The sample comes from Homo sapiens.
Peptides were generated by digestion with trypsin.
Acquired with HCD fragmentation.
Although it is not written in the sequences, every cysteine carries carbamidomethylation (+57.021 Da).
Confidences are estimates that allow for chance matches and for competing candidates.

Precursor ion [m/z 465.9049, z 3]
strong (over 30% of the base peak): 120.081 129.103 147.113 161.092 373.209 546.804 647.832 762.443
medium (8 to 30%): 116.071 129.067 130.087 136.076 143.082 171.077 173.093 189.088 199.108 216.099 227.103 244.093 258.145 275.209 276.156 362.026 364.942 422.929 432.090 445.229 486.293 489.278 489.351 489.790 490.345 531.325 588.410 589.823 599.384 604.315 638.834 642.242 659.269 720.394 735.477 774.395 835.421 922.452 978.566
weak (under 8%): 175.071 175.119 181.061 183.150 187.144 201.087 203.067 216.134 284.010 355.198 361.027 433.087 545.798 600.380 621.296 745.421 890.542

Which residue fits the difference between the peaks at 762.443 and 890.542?
They sit 128.099 apart, and that matches lysine (K) (residue mass 128.095).

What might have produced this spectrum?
{"TSDN(deam)SKYLLPEK": "99%"}

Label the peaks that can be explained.
mz,ion
129.103,y1-H2O
130.087,y1-NH3
136.076,imm Y
147.113,y1
161.092,a2
171.077,b2-H2O
175.071,SD-CO internal
189.088,b2
199.108,PE-CO internal
203.067,SD internal
216.134,SK internal
227.103,PE internal
258.145,y2-H2O
276.156,y2
355.198,y3-H2O
373.209,y3
486.293,y4
546.804,y9++
599.384,y5
604.315,y10++
638.834,y11-H2O++
647.832,y11++
745.421,y6-NH3
762.443,y6
890.542,y7

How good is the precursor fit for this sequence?
The theoretical m/z is 465.9049, which gives an error of 0.0 ppm.

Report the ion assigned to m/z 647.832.
Ion: y11++. m/z: 647.832. Corresponds to the last 11 residues (SDNSKYLLPEK), charge 2+.